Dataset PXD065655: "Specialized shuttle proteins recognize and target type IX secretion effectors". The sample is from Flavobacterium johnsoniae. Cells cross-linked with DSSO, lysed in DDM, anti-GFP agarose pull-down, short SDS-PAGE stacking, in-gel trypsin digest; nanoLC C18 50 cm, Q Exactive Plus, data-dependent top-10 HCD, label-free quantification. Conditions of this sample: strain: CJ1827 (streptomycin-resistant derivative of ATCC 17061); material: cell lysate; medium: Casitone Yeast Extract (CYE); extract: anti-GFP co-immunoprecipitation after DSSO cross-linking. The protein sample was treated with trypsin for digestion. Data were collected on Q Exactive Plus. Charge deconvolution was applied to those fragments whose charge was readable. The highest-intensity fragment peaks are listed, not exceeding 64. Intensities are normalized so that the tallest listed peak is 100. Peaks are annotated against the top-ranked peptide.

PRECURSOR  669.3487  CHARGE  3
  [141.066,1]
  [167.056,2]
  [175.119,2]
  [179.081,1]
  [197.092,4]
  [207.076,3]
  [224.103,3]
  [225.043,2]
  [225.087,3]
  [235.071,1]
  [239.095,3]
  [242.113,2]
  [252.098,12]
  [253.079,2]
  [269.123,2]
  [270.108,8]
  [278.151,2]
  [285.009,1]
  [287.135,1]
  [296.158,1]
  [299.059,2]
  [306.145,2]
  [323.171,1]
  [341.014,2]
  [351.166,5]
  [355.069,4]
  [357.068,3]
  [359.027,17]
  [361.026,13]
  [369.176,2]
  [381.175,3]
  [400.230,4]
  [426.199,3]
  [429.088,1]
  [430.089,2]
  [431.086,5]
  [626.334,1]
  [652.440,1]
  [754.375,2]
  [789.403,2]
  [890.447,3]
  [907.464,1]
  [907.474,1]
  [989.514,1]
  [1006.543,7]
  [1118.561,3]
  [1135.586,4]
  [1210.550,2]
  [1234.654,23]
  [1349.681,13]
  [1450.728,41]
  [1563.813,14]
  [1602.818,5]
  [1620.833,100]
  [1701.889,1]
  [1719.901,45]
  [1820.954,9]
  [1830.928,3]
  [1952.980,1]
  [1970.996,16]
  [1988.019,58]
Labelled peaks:
mz,ion
175.119,y1
269.123,b2-H2O
270.108,b2-NH3
287.135,b2
369.176,b3-NH3
400.230,y4
426.199,b4-NH3
626.334,y6-NH3
754.375,b7-H2O
789.403,y7-NH3
890.447,y8-NH3
907.464,b17-H2O++
907.474,y8
989.514,y9-NH3
1006.543,y9
1118.561,y10-NH3
1135.586,y10
1234.654,y11
1349.681,y12
1563.813,y14
1602.818,y15-H2O
1620.833,y15
1701.889,y16-H2O
1719.901,y16
1820.954,y17
Leading candidate: [+57.0215]-QTVGLTDVEVTYSRPGAR 80%
Measured neutral mass: 2005.024 Da